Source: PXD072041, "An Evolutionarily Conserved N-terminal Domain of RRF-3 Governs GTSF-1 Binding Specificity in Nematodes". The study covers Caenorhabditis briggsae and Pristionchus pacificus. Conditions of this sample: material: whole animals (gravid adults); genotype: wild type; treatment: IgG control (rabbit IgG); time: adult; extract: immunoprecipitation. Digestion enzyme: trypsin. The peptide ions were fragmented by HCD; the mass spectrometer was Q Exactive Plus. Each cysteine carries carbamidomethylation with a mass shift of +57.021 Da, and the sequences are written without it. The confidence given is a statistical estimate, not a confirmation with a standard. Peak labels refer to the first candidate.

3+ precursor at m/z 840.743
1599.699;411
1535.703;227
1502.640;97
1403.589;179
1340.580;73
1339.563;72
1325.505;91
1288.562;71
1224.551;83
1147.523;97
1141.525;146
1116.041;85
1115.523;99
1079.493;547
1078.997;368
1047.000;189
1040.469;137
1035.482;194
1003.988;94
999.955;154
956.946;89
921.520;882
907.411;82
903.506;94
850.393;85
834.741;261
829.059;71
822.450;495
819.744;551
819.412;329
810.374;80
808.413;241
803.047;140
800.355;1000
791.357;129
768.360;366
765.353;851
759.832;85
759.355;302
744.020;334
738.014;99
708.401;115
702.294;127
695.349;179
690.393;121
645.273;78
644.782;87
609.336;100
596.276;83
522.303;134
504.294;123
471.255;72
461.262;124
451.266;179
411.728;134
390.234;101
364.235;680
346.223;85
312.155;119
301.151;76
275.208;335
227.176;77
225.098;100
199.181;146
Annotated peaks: 800.355 y13++ | 921.520 b9 | 765.353 y20+++ | 364.235 b3 | 819.744 precursor-CH4SO+++ iso1 | 1079.493 y19++ iso1 | 822.450 b8 | 1599.699 y13 | 1078.997 y19++ | 768.360 y13-CH4SO++ | 275.208 y2 | 819.412 precursor-CH4SO+++ | 834.741 precursor-H2O+++ | 1535.703 y13-CH4SO | 1035.482 y18++ | 1047.000 y19-CH4SO++ | 1403.589 y11 | 451.266 b4 | 999.955 y17++ | 199.181 a2 | 1141.525 y9 | 803.047 y21+++ | 1040.469 y8 | 411.728 b8++ | 522.303 b5 | 791.357 y13-H2O++ | 702.294 y11++ | 461.262 b9++ | 504.294 b5-H2O | 690.393 b7-H2O | 312.155 int PVD | 708.401 b7 | 390.234 y3 | 225.098 int HS | 609.336 b6 | 1115.523 y20-CH4SO++ | 1502.640 y12 | 1147.523 y20++ | 903.506 b9-H2O | 644.782 y10++ | 346.223 b3-H2O | 1224.551 y10-CH4SO | 810.374 y6 | 227.176 b2 | 301.151 int SVN | 1288.562 y10
Peptide call: LLHSASVNVPVDM(ox)TTEM(ox)SWDKK (99%)
Cleavages seen: 17 of 21
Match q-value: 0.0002
Measured neutral mass: 2519.207 Da
Order not fixed by the main ion series: T15-E16, M17-W19